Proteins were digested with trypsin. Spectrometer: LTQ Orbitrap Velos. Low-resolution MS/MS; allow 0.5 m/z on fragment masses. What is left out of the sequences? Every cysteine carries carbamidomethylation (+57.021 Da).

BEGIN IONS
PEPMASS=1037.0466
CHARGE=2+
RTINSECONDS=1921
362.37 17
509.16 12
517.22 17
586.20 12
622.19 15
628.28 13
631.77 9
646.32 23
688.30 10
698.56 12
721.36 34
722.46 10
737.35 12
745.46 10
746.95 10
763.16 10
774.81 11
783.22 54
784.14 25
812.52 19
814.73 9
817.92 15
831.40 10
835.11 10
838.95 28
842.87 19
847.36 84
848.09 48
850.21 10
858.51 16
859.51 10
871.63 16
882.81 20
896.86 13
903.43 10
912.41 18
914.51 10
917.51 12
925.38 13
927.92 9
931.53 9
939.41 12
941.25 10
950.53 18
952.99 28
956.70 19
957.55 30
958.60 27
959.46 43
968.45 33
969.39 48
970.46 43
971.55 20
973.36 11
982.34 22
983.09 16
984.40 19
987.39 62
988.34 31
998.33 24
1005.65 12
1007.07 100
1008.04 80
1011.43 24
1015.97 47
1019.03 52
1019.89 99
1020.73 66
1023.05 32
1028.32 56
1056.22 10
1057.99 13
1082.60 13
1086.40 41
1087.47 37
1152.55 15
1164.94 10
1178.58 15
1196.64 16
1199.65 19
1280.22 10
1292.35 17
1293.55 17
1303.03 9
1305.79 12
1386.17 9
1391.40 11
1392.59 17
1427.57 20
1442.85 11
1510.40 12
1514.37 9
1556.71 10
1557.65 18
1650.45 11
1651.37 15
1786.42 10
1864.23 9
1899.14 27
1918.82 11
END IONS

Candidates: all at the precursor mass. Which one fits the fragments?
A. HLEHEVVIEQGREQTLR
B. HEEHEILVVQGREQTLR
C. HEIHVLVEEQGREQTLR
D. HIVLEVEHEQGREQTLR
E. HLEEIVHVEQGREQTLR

E (HLEEIVHVEQGREQTLR).

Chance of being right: 0.99
Assigned peaks: 509.16 b4 | 517.22 y4 | 622.19 b5 | 628.28 y5-18 | 646.32 y5 | 721.36 b6 | 722.46 b6 isotope | 783.22 y13^2+ | 847.36 y14^2+ | 858.51 b7 | 939.41 b8-18 | 957.55 b8 | 968.45 y16^2+ | 987.39 y8 | 988.34 y8 isotope | 1028.32 p-18^2+ | 1086.40 b9 | 1196.64 b10-18 | 1427.57 b12 | 1556.71 b13 | 1899.14 b16